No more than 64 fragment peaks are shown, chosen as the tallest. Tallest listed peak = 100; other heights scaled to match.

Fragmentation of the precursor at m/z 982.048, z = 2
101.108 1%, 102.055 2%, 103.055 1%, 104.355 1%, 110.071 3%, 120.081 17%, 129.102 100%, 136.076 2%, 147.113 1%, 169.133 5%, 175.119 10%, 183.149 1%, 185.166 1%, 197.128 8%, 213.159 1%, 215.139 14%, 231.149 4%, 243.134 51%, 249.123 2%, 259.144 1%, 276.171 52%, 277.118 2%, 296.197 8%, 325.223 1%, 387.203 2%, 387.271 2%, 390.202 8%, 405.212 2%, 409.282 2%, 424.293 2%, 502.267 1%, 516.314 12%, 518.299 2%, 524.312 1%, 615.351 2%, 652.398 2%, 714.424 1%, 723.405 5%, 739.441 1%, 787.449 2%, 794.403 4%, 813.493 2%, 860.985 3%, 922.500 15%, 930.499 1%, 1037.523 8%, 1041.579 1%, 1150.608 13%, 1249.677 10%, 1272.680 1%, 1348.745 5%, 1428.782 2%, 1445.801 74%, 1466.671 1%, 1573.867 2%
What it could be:
1. IEFKPVVIDKYDEIVR (99%)
Modifications: none
Formula: C92H147N21O26
Share of listed intensity explained: 75%
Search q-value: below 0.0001
From protein: General L-amino acid-binding periplasmic protein AapJ (aapJ_2, A0ABR4RI95)
Organism: Bordetella bronchiseptica
Order not fixed by the main ion series: I1-E2, Y11-D12, I14-V15
Interpreted peaks:
101.108 1% = imm. K, 102.055 2% = imm. E, 103.055 1% = ?, 104.355 1% = ?, 110.071 3% = ?, 120.081 17% = imm. F, 129.102 100% = ?, 136.076 2% = imm. Y, 147.113 1% = ?, 169.133 5% = internal-PV-CO, 175.119 10% = y1, 183.149 1% = ?, 185.166 1% = internal-VI-CO, 197.128 8% = internal-PV, 213.159 1% = internal-VI, 215.139 14% = a2, 231.149 4% = ?, 243.134 51% = b2, 249.123 2% = internal-EF-CO, 259.144 1% = ?, 276.171 52% = internal-FK, 277.118 2% = internal-EF, 296.197 8% = internal-PVV, 325.223 1% = internal-KPV, 387.203 2% = internal-EFK-H2O, 387.271 2% = y3, 390.202 8% = b3, 405.212 2% = internal-EFK, 409.282 2% = internal-PVVI, 424.293 2% = internal-KPVV, 502.267 1% = internal-EFKP, 516.314 12% = y4, 518.299 2% = b4, 524.312 1% = ?, 615.351 2% = b5, 652.398 2% = internal-PVVIDK, 714.424 1% = b6, 723.405 5% = y12²⁺, 739.441 1% = ?, 787.449 2% = y13²⁺, 794.403 4% = y6, 813.493 2% = b7, 860.985 3% = y14²⁺, 922.500 15% = y7, 930.499 1% = ?, 1037.523 8% = y8, 1041.579 1% = ?, 1150.608 13% = y9, 1249.677 10% = y10, 1272.680 1% = ?, 1348.745 5% = y11, 1428.782 2% = y12-NH3, 1445.801 74% = y12, 1466.671 1% = ?, 1573.867 2% = ?

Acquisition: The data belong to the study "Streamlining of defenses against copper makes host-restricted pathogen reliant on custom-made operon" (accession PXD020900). This one is from Bordetella bronchiseptica. Enzyme: trypsin. Which instrument? Q Exactive.